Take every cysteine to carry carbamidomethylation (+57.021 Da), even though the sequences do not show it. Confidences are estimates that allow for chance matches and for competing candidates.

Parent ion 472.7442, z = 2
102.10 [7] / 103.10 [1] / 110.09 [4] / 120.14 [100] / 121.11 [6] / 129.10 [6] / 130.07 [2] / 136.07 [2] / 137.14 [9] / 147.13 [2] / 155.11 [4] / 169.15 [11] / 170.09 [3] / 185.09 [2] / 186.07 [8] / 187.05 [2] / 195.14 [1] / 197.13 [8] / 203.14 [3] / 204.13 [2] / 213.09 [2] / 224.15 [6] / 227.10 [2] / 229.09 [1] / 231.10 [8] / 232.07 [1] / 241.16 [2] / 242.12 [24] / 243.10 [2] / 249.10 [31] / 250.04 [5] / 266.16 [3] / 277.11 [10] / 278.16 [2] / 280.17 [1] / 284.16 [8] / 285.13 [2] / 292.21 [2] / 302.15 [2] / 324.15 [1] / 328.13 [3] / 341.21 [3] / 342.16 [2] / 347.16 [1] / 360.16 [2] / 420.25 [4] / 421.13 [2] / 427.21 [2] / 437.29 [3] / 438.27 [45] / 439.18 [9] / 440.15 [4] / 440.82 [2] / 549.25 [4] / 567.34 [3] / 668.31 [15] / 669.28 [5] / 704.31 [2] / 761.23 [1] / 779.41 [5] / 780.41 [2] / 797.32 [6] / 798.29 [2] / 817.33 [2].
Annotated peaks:
155.11,y1
242.12,y2
341.21,y3
438.27,y4
567.34,y5
284.16,y5^2+
668.31,y6
797.32,y7
277.11,b2
137.14,y1-H2O
224.15,y2-H2O
420.25,y4-H2O
549.25,y5-H2O
779.41,y7-H2O
360.16,b3-H2O
249.10,a2
439.18,y4 iso1
669.28,y6 iso1
798.29,y7 iso1
Sequence: FETEPVSK[Label:13C(6)15N(2)] (0.99)
Modifications: a heavy SILAC label on K8; Chemical formula: C36[13C]6H65N7[15N]2O15; Mass error: -0.4 ppm; Bonds covered: 7 of 7; Protein match: CD2-associated protein (CD2AP, Q9Y5K6); Residues: 437-444; Organism: Homo sapiens; Measured neutral mass: 943.474 Da

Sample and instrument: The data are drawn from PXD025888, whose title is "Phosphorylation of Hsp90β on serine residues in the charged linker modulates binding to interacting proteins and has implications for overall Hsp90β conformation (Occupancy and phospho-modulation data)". Biological source: Homo sapiens. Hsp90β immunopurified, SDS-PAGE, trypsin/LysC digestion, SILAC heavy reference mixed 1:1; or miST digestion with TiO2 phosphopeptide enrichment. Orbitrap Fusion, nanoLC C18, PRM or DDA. These spectra were measured on Orbitrap Fusion. Fragments were measured at unit resolution, so match them within 0.5 m/z.